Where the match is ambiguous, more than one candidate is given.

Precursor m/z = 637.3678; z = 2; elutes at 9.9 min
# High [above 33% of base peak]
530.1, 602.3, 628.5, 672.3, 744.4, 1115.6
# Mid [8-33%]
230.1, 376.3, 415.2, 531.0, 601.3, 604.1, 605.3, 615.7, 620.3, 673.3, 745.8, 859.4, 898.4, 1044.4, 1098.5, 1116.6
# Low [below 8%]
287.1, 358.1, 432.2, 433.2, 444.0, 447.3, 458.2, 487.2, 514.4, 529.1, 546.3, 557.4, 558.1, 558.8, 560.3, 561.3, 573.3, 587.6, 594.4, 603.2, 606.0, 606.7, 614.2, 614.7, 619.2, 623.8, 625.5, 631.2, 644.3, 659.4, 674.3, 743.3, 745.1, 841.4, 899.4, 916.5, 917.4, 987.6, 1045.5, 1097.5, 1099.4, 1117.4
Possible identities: {"[+229.1629]-GQDAAPEK[+229.1629]": "very strong, 99%"}
Molecular formula: C49[13C]8H94N12[15N]2O18
Calculated mass: 1272.7080 Da
Matched intensity: 58%
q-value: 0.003
Protein: Xaa-Pro aminopeptidase (pepP, P15034)
Protein positions: 95-102
Precursor neutral mass: 1272.721 Da
Peptide ends: one end was not made by the enzyme
Order taken from the database: P6-E7
Assigned peaks: 376.3 [y1], 602.3 [y3], 744.4 [y5], 859.4 [y6], 987.6 [y7], 287.1 [b1], 415.2 [b2], 530.1 [b3], 601.3 [b4], 672.3 [b5], 898.4 [b7], 358.1 [y1-18], 487.2 [y2-18], 841.4 [y6-18], 573.3 [a4], 644.3 [a5], 628.5 [precursor-18^2], 531.0 [b3 M+1], 603.2 [y3 M+1], 899.4 [b7 M+1]

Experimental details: Organism of origin: Escherichia coli. Digestion of the proteins employed trypsin. Instrument and fragmentation method: Orbitrap Fusion, CID. Fragments were measured at unit resolution, so match them within 0.5 m/z.